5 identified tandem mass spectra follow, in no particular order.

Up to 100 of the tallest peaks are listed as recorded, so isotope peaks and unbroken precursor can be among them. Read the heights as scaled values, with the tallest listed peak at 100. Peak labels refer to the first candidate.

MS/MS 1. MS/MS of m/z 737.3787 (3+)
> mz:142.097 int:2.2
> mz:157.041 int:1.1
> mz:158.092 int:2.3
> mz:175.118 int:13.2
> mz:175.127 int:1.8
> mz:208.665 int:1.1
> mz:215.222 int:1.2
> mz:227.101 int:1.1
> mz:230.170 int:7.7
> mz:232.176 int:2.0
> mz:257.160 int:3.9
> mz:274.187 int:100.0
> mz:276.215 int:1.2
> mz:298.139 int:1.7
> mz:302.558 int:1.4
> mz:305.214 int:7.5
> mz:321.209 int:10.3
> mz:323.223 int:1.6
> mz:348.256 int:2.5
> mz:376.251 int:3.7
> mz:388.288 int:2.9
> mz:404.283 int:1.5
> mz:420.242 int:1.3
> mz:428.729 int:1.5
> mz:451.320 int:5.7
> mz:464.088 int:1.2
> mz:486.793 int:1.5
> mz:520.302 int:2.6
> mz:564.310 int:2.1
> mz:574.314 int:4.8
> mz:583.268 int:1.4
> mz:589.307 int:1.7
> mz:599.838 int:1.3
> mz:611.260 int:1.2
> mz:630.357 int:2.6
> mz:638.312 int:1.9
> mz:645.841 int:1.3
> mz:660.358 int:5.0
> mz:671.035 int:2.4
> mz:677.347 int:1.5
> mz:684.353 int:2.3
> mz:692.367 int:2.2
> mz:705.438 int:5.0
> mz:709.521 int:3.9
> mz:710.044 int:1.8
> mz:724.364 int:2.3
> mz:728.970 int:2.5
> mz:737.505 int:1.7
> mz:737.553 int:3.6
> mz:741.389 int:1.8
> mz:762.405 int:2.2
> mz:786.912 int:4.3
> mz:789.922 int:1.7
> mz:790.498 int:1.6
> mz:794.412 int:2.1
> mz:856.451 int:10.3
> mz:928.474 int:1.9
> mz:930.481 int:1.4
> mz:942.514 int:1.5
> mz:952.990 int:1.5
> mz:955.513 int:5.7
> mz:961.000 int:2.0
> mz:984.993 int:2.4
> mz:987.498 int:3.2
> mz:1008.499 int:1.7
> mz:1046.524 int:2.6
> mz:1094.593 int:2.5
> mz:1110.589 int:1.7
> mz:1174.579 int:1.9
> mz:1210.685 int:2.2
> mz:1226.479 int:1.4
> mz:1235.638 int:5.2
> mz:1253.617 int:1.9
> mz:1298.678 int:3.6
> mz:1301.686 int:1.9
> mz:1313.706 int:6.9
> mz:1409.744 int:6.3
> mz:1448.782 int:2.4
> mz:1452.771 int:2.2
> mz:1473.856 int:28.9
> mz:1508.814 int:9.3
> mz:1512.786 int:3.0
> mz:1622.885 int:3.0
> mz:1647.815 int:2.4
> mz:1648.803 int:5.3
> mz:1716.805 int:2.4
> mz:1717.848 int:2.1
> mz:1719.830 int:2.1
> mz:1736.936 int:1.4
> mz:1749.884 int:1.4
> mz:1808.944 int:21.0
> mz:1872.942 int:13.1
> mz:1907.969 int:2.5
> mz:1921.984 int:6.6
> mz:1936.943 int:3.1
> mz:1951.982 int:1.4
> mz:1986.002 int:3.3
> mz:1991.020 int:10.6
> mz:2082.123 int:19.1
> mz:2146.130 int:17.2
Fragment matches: y1 (175.12); y2 (274.19); y6 (630.36); y8 (856.45); y8^2+ (428.73); y9 (955.51); y11 (1210.69); y14^2+ (786.91); b1 (376.25); b3 (638.31); b15 (1936.94); y1-NH3 (158.09); y2-NH3 (257.16); y7-H2O (741.39); y10-NH3 (1094.59); y14-CH4SO (1508.81); b3-CH4SO (574.31); b15-CH4SO (1872.94); a1 (348.26); PEA internal (298.14); PEAVAD internal (583.27); intact tag (305.21)
Sequence: [+304.2071]-AM[+15.9949]DNM[+15.9949]TVRVPEAVADVR
P(correct): 99%
Intensity explained: 41%
Stretches of unproven order: M2-D3, N4-T6, V7-R8, P10-E11, A12-D15

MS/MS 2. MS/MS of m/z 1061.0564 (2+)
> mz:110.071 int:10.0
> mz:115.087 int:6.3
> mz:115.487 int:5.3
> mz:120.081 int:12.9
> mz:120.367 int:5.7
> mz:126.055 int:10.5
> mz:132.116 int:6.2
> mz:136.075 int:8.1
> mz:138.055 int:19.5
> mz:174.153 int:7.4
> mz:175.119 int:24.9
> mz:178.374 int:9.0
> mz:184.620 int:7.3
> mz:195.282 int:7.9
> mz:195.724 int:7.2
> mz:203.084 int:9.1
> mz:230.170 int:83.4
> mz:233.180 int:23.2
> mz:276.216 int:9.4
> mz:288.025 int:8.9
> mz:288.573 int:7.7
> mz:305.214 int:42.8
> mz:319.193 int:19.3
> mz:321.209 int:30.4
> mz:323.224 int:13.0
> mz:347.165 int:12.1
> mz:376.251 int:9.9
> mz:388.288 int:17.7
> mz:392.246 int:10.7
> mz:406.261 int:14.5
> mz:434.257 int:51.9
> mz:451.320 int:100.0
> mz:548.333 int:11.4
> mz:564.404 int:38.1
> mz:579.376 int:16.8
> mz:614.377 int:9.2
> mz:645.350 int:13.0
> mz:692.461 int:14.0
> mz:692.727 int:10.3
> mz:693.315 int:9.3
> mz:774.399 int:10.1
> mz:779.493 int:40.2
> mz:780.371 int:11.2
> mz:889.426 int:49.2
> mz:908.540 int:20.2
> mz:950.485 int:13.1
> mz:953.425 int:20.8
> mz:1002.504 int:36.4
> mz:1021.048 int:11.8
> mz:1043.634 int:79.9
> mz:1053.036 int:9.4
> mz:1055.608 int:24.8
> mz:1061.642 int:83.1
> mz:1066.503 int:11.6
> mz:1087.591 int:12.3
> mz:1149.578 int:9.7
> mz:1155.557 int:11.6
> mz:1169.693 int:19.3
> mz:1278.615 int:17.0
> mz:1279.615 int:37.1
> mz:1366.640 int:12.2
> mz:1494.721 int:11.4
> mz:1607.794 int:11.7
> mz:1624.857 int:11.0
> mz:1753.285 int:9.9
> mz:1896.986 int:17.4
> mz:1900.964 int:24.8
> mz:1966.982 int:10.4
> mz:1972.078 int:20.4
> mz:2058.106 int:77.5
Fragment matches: y1 (451.32); y2 (564.40); y3 (692.46); y4 (779.49); y5 (908.54); y6 (1055.61); b1 (434.26); b5 (953.43); b6 (1066.50); b3-CH4SO (645.35); b4-CH4SO (774.40); b5-CH4SO (889.43); b6-CH4SO (1002.50); b7-CH4SO (1149.58); b8-CH4SO (1278.62); a1 (406.26); imm. F (120.08); intact tag (305.21)
Sequence: [+304.2071]-EM[+15.9949]QEDIFESQLK[+304.2071]
P(correct): 99%
Intensity explained: 36%
Stretches of unproven order: M2-D5

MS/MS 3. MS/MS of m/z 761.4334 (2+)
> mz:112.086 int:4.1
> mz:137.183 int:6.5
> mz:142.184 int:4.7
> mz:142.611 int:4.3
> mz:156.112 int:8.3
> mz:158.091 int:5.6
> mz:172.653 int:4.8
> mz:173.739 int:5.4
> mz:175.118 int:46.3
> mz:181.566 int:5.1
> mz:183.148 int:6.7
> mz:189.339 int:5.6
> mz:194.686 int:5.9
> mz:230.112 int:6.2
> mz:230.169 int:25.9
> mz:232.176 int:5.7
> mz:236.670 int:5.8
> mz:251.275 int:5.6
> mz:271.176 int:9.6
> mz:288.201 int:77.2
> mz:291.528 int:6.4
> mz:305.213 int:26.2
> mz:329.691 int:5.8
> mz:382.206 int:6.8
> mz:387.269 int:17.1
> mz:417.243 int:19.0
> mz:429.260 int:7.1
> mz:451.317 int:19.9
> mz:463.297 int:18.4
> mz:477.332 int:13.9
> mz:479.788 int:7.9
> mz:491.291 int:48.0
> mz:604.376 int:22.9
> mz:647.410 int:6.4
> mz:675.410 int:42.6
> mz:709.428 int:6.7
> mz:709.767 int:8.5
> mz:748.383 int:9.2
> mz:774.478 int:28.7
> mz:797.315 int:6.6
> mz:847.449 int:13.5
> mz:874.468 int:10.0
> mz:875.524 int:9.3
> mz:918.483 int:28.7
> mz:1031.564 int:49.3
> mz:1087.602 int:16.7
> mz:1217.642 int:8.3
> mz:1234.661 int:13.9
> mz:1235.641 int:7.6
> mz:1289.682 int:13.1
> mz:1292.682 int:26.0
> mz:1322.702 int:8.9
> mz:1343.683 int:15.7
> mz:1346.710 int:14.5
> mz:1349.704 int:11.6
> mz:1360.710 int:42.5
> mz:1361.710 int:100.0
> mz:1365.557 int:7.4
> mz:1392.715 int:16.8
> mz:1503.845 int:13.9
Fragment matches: y1 (175.12); y2 (288.20); y3 (417.24); y6 (748.38); y7 (847.45); y8 (918.48); y9 (1031.56); b1 (491.29); b2 (604.38); b3 (675.41); b4 (774.48); b5 (875.52); b8 (1234.66); y1-NH3 (158.09); y2-NH3 (271.18); b7-H2O (1087.60); a1 (463.30); a3 (647.41); imm. R-NH3 (112.09); intact tag (305.21)
Sequence: [+304.2071]-WIAVTTEEIR
P(correct): 99%
Intensity explained: 49%
Stretches of unproven order: T6-E7

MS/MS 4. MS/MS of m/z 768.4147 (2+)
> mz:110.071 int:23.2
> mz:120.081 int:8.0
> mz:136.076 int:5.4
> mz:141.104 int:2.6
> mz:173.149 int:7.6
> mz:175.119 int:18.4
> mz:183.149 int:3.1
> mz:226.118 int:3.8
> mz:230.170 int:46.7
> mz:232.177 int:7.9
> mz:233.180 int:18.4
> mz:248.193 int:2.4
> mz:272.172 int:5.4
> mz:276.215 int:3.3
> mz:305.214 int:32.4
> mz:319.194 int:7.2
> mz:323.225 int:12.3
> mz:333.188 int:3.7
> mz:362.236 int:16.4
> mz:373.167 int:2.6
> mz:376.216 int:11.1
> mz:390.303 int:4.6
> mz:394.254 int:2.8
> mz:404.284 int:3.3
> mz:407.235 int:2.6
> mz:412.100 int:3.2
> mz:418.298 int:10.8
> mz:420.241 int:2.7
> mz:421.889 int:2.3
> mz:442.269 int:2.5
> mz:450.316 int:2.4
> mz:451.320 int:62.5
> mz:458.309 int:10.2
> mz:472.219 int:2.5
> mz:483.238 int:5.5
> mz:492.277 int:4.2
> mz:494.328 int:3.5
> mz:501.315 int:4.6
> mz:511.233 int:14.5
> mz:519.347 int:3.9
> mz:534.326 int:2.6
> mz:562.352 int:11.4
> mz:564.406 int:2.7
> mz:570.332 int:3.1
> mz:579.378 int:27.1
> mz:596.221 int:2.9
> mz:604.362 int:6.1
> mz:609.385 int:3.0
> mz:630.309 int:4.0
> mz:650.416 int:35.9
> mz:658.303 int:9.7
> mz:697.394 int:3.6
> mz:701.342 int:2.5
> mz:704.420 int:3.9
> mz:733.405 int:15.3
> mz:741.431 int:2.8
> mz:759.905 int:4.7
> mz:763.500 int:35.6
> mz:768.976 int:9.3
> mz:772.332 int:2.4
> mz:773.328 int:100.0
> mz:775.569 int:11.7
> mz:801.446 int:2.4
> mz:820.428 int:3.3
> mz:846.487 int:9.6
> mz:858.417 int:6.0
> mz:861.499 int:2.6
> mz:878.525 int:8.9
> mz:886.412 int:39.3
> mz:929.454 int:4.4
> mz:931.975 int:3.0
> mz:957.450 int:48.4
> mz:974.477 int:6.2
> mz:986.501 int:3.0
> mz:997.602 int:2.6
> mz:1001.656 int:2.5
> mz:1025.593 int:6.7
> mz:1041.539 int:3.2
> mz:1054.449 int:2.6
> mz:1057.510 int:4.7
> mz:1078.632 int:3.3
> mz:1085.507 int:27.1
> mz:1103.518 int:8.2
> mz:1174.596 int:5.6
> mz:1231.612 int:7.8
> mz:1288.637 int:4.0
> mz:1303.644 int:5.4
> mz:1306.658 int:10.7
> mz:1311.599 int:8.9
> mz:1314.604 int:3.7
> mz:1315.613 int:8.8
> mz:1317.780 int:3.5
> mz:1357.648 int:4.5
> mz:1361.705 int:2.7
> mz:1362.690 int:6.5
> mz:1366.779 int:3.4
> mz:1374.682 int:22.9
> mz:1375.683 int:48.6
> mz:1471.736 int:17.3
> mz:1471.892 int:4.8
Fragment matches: y1 (451.32); y2 (579.38); y3 (650.42); y4 (763.50); y5 (878.53); y6 (1025.59); y7 (1174.60); b1 (362.24); b2 (511.23); b3 (658.30); b4 (773.33); b5 (886.41); b6 (957.45); b7 (1085.51); y2-NH3 (562.35); y5-NH3 (861.50); a2 (483.24); a3 (630.31); a5 (858.42); a6 (929.45); a7 (1057.51); precursor-NH3^2+ (759.91); C[+45.9877]FD internal (412.10); imm. F (120.08); intact tag (305.21)
Sequence: [+304.2071]-GC[+45.9877]FDLAQK[+304.2071]
P(correct): 90%

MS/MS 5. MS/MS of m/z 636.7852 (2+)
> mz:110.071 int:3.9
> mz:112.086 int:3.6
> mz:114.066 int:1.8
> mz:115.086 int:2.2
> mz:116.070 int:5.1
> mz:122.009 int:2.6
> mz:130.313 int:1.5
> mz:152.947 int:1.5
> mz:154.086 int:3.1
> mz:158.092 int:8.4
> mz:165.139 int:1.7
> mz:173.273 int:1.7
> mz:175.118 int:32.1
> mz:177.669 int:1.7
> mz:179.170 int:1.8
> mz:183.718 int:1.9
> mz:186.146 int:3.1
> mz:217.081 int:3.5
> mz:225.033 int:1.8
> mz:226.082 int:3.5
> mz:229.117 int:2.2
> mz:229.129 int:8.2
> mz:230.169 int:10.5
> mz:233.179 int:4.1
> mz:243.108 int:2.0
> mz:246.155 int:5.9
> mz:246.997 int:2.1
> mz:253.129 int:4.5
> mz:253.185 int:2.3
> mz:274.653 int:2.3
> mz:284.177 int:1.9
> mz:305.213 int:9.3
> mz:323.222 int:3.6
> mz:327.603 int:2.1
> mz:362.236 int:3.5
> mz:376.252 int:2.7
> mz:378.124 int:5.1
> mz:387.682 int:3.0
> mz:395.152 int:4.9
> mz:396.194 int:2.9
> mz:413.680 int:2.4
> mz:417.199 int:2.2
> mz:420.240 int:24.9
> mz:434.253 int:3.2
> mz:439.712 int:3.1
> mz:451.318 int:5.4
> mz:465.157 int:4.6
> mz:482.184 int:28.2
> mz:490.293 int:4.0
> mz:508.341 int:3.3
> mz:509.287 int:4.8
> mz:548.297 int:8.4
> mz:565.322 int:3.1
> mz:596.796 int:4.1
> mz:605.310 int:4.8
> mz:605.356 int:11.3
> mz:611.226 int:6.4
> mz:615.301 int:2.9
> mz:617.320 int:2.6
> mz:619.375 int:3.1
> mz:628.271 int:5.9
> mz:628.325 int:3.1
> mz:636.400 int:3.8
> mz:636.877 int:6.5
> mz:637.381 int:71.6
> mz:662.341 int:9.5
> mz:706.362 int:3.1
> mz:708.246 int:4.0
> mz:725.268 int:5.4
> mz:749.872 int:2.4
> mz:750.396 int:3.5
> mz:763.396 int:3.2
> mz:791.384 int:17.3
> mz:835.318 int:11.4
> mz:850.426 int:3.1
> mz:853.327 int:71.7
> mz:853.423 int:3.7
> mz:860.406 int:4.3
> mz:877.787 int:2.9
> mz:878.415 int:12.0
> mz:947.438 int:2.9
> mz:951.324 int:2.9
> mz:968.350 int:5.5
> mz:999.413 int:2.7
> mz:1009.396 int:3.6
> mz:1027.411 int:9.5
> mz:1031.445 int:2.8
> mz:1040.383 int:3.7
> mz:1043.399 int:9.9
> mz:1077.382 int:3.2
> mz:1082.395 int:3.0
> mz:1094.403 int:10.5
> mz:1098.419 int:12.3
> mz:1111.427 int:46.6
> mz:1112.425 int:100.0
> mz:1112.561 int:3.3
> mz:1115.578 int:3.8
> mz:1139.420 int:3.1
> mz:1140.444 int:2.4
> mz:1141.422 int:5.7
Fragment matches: y1 (175.12); y2 (246.16); y3 (395.15); y4 (482.18); y5 (611.23); y6 (725.27); y7 (853.33); b1 (420.24); b2 (548.30); b3 (662.34); b4 (791.38); b5 (878.42); b6 (1027.41); y1-NH3 (158.09); y2-NH3 (229.13); y3-NH3 (378.12); y4-NH3 (465.16); y6-NH3 (708.25); y7-H2O (835.32); b5-H2O (860.41); b6-H2O (1009.40); a6 (999.41); precursor-NH3^2+ (628.27); ES internal (217.08); QN internal (243.11); imm. R-NH3 (112.09); intact tag (305.21)
Sequence: [+304.2071]-DQNESC[+45.9877]AR
P(correct): 90%

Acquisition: Biological source: Mus musculus. The digestion used trypsin. The mass spectrometer used for acquisition was Orbitrap Fusion Lumos.